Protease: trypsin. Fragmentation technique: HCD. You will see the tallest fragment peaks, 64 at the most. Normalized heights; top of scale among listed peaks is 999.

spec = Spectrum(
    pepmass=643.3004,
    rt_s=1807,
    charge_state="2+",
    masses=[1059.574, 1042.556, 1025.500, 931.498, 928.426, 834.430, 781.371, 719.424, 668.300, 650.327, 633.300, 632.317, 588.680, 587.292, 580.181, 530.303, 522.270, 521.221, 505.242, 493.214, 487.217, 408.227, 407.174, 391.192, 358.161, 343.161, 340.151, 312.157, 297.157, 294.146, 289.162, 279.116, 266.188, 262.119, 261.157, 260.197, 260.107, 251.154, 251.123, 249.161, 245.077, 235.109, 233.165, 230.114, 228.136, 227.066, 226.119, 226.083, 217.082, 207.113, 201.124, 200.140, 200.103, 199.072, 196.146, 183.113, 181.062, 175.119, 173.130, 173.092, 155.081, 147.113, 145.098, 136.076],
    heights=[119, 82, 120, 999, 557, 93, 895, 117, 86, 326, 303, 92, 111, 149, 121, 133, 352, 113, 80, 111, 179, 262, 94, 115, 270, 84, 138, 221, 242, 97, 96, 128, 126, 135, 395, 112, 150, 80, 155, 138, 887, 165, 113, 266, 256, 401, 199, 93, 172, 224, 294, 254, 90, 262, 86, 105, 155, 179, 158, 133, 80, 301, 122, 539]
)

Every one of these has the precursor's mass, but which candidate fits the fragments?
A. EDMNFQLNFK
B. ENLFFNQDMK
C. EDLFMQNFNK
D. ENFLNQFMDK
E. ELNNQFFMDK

C. Counting the matched b and y ions gives 3 for A, 1 for B, 10 for C, 2 for D and 1 for E.

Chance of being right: 99%
Fragment ions: 147.113 y_1, 261.157 y_2, 408.227 y_3, 522.270 y_4, 650.327 y_5, 781.371 y_6, 391.192 y_6(2+), 928.426 y_7, 245.077 b_2, 358.161 b_3, 505.242 y_4-NH3, 633.300 y_5-NH3, 227.066 b_2-H2O, 340.151 b_3-H2O, 487.217 b_4-H2O, 217.082 a_2, 251.123 int FM-CO, 260.107 int MQ, 262.119 int NF, 279.116 int FM, 407.174 int FMQ, 521.221 int FMQN